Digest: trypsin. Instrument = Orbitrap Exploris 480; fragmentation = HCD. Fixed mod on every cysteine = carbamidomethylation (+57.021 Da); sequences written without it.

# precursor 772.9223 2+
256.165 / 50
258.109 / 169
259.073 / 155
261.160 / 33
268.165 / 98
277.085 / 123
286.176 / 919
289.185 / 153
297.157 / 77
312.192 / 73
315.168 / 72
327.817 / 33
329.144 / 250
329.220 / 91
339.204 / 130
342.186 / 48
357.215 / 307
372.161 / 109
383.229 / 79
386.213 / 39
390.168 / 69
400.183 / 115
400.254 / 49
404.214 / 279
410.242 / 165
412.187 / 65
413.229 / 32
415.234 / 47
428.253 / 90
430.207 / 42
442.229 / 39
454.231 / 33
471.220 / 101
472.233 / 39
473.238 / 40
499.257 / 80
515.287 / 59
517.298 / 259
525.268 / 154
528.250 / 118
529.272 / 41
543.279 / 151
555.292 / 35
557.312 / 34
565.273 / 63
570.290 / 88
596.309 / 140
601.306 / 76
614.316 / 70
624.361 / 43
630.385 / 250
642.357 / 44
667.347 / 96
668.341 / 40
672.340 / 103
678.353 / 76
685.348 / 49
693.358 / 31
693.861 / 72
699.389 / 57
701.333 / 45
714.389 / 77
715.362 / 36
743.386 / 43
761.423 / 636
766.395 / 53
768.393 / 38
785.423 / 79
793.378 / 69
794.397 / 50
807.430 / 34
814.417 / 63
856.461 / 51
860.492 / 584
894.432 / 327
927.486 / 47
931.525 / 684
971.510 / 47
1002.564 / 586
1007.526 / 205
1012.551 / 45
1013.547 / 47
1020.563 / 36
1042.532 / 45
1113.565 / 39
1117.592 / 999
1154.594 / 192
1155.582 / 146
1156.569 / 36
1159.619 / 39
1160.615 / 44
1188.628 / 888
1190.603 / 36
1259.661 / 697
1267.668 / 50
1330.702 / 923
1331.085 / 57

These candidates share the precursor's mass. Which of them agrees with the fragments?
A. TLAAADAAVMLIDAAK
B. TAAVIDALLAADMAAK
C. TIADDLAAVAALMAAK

It's A: TLAAADAAVMLIDAAK. b and y ion matches: 18 for A, 2 for B and 5 for C.

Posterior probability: 0.99
Labelled peaks: 1117.592 y11; 1330.702 y14; 286.176 b3; 1188.628 y12; 1259.661 y13; 931.525 y9; 761.423 y7; 1002.564 y10; 860.492 y8; 357.215 b4; 404.214 y4; 517.298 y5; 630.385 y6; 329.144 AAAD internal; 258.109 AAD internal; 410.242 b5-H2O; 525.268 b6-H2O; 289.185 y3; 543.279 b6; 596.309 b7-H2O; 339.204 b4-H2O; 268.165 b3-H2O; 667.347 b8-H2O; 329.220 a4; 428.253 b5; 614.316 b7; 256.165 LAA internal; 400.254 a5; 685.348 b8